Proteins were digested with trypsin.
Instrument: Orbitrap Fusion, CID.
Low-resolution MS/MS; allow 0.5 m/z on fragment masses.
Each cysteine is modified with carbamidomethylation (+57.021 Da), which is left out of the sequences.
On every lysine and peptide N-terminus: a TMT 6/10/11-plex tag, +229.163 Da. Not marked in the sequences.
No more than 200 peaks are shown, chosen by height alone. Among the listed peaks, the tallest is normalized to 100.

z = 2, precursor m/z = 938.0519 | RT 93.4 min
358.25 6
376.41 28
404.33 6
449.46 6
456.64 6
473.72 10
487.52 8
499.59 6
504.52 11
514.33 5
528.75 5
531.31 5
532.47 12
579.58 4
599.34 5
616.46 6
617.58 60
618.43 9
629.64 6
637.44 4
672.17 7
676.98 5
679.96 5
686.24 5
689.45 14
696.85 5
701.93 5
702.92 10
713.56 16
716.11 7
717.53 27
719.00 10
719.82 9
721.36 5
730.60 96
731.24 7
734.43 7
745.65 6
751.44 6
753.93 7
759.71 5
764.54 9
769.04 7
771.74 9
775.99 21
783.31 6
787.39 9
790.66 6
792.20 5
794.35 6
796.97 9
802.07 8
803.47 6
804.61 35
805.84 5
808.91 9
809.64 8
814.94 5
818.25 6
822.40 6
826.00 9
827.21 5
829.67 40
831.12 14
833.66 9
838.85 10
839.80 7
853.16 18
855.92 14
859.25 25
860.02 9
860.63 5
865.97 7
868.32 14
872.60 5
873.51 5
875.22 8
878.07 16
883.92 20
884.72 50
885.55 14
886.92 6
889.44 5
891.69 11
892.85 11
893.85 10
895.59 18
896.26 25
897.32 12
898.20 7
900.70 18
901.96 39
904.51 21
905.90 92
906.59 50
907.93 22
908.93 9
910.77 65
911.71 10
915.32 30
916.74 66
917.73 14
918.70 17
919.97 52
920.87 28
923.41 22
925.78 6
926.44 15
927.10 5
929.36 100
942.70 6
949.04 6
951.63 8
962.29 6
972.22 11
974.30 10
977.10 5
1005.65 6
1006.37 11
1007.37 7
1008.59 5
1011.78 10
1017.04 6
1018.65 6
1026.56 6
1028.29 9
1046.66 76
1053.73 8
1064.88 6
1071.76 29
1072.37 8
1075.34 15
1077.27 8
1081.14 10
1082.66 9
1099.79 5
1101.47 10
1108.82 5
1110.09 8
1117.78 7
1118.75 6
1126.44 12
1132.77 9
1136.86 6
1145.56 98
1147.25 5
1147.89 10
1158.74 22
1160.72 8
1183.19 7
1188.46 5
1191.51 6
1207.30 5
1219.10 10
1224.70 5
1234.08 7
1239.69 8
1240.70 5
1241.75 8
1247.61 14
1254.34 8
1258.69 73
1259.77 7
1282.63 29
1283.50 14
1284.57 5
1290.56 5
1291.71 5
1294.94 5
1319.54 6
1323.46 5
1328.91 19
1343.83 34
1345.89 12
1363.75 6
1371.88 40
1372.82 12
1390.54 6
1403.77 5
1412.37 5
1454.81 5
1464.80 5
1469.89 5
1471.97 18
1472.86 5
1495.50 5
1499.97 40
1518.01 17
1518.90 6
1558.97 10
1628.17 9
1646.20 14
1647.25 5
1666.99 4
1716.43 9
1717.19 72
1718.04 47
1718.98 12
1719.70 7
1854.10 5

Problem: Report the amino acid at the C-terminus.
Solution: Lysine, K.

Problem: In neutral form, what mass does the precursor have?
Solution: Neutral mass = 2 × (m/z − 1.00728) = 1874.089 Da.

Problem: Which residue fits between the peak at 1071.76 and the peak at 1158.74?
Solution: It works out to 86.98, which fits serine (S) (residue mass 87.03).

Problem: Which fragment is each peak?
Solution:
| m/z | ion |
|---|---|
| 376.41 | y_1+ |
| 404.33 | b_2+ |
| 504.52 | y_2+ |
| 514.33 | b_3-H2O+ |
| 532.47 | b_3+ |
| 617.58 | y_3+ |
| 618.43 | y_3+ M+1 |
| 689.45 | a_5+ |
| 713.56 | y_4-NH3+ |
| 717.53 | b_5+ |
| 730.60 | y_4+ |
| 787.39 | b_6-NH3+ |
| 804.61 | b_6+ |
| 829.67 | y_5+ |
| 925.78 | y_6-NH3+ |
| 929.36 | precursor-H2O++ |
| 942.70 | y_6+ |
| 1018.65 | a_8+ |
| 1046.66 | b_8+ |
| 1053.73 | y_7-H2O+ |
| 1071.76 | y_7+ |
| 1145.56 | b_9+ |
| 1158.74 | y_8+ |
| 1241.75 | b_10-NH3+ |
| 1258.69 | b_10+ |
| 1259.77 | b_10+ M+1 |
| 1343.83 | y_10+ |
| 1371.88 | b_11+ |
| 1372.82 | b_11+ M+1 |
| 1471.97 | y_11+ |
| 1472.86 | y_11+ M+1 |
| 1499.97 | b_12+ |
| 1558.97 | y_12+ |

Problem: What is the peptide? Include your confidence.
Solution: SSQGQSELVLLQK
P(correct): 99%

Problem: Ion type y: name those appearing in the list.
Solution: y1, y2, y3, y4, y5, y6, y7, y8, y10, y11 and y12.

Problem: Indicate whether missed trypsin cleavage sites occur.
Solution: Missed sites: 0.

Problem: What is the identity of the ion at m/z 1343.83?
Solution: Assignment for m/z 1343.83: y_10+, i.e. the last 10 residues (GQSELVLLQK), charge 1+.